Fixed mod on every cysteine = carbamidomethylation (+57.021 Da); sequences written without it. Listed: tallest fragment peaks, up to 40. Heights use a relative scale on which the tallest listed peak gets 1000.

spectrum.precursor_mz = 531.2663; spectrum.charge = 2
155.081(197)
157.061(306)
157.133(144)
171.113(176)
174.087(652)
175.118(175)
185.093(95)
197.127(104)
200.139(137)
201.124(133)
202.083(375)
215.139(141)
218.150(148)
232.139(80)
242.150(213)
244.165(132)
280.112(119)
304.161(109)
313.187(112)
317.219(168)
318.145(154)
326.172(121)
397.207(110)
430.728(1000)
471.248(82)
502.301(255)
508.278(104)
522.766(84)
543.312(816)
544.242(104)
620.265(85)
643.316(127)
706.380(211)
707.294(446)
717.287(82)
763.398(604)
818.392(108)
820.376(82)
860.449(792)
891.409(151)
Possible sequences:
1. NSPGYPEVAK - very high
Calculated monoisotopic mass: 1060.5189 Da | Error: -0.8 ppm | Share of listed intensity explained: 65% | Residues the ladder does not order: N1-S2, P6-E7, A9-K10
Explained peaks:
155.081(197) int PG
157.061(306) none
157.133(144) none
171.113(176) int VA
174.087(652) a2
175.118(175) none
185.093(95) int SP
197.127(104) none
200.139(137) y2-H2O
201.124(133) y2-NH3
202.083(375) b2
215.139(141) none
218.150(148) y2
232.139(80) none
242.150(213) none
244.165(132) none
280.112(119) none
304.161(109) none
313.187(112) none
317.219(168) y3
318.145(154) int PGY
326.172(121) int PEV
397.207(110) int PEVA
430.728(1000) y8++
471.248(82) none
502.301(255) none
508.278(104) none
522.766(84) none
543.312(816) y5
544.242(104) int PGYPE
620.265(85) none
643.316(127) none
706.380(211) y6
707.294(446) none
717.287(82) none
763.398(604) y7
818.392(108) none
820.376(82) none
860.449(792) y8
891.409(151) none

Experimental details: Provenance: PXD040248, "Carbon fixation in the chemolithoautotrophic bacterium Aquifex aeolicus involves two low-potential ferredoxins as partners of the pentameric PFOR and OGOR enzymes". organism=Aquifex aeolicus. Conditions of this sample: strain: VF5; material: cells; medium: SME mineral medium with thiosulfate under H2/CO2; time: late exponential phase; extract: total protein extract (5% SDS), S-Trap digestion. Peptides were generated by digestion with trypsin. Tandem mass spectra were obtained on Q Exactive by means of HCD fragmentation.